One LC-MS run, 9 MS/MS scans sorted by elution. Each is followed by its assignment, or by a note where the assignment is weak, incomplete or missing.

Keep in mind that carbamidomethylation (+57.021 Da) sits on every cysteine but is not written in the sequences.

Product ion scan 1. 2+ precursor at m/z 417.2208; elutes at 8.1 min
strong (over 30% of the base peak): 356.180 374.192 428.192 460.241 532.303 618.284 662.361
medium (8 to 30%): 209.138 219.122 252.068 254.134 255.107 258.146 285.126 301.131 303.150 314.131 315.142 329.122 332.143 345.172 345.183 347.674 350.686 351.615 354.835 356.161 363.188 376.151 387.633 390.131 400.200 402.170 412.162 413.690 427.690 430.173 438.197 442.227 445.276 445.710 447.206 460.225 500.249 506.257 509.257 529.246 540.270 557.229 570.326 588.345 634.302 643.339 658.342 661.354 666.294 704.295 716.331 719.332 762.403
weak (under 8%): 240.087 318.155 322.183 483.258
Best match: no confident match

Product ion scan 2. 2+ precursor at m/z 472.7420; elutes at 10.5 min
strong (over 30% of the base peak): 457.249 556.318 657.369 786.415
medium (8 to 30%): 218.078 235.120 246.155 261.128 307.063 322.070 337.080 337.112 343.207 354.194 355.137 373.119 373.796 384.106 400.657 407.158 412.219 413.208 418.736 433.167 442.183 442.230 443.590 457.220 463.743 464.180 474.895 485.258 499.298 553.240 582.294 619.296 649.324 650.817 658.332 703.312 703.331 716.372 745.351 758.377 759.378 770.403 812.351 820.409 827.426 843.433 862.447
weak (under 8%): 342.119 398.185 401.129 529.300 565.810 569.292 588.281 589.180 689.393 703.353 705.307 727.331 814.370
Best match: ASEQEKPR
Estimated confidence: 45%
Alternatives: other (55%)
Identified fragments:
mz,ion
463.743,precursor-H2O++
529.300,y4
657.369,y5
786.415,y6

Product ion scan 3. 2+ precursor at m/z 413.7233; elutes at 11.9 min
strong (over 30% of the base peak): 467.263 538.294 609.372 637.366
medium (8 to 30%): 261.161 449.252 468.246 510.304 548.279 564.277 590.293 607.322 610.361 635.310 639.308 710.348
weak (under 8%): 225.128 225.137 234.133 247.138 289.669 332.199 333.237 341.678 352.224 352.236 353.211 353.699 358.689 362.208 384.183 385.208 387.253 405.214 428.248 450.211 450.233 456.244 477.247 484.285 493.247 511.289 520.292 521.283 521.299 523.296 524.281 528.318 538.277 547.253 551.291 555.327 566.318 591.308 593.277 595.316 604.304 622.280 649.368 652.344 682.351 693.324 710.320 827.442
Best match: unassigned

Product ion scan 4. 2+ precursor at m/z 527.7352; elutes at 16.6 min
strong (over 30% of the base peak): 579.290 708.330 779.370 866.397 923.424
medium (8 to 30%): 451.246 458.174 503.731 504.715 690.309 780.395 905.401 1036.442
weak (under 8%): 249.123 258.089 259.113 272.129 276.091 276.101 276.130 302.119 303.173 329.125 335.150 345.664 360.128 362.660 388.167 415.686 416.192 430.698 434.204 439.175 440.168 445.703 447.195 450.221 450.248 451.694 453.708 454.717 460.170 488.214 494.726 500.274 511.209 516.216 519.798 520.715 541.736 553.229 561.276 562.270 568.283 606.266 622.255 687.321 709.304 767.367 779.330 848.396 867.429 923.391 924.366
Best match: not identified

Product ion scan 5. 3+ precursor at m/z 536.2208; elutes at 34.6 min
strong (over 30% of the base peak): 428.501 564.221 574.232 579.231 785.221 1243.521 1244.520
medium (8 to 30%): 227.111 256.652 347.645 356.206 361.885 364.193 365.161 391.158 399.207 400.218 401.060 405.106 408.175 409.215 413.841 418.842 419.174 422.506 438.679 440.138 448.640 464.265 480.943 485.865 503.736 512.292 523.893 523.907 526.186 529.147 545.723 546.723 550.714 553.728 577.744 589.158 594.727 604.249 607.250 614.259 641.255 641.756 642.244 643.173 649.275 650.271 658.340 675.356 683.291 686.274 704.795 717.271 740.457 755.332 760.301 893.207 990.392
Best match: no confident match

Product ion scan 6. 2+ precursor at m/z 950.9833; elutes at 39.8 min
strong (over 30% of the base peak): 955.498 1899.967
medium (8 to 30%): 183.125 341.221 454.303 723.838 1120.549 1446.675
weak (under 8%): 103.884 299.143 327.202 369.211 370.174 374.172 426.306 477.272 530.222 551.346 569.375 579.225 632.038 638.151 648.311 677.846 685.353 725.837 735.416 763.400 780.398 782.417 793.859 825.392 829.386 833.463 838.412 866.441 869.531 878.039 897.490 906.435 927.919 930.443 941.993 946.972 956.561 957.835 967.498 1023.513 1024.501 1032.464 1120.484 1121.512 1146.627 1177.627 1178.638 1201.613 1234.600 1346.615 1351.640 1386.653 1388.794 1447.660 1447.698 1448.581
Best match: unknown
Some peaks fit a peptide that may have been co-isolated: LLNLPDNPPTAYDETVK, charge 2, m/z 950.49; its peaks: b3 341.221, b4 454.303, y10 1120.549, y11 1234.600, y13 1446.675

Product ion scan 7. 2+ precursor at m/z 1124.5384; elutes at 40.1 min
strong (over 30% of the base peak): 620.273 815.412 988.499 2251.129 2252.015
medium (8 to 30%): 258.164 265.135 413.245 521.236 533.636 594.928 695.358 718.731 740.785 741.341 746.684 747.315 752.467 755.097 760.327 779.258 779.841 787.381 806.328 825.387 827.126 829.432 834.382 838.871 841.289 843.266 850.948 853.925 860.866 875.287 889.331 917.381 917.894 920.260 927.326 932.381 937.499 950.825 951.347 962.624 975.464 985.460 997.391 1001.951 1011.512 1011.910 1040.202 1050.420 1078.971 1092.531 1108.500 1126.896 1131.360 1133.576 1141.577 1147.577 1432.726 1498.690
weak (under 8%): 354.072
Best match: no reliable match

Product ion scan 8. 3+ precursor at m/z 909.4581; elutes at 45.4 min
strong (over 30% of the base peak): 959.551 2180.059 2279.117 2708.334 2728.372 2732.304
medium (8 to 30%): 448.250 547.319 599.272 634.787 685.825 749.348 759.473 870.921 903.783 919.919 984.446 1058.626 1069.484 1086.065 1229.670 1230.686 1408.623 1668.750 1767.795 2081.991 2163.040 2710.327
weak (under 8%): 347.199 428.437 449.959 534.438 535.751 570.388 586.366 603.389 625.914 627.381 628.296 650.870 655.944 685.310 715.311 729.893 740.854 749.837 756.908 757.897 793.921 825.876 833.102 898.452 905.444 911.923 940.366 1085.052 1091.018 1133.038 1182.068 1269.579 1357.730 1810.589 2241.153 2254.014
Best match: no reliable match

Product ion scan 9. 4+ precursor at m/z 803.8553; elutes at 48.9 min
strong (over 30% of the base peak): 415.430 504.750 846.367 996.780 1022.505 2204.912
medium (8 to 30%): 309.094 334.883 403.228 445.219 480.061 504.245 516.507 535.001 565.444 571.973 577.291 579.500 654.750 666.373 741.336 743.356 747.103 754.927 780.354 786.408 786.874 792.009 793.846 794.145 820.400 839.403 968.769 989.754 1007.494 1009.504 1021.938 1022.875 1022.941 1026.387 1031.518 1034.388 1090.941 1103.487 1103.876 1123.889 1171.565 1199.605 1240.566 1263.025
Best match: no confident match

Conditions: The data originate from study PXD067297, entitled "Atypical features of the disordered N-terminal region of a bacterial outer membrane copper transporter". The biological source of the sample is Caulobacter vibrioides NA1000. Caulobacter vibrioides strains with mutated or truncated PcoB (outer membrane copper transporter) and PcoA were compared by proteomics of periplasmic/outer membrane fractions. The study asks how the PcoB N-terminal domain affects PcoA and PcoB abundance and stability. Conditions of this sample: strain: NA1000; medium: PYE. The proteins were cleaved with trypsin. Analysis was carried out on timsTOF Pro.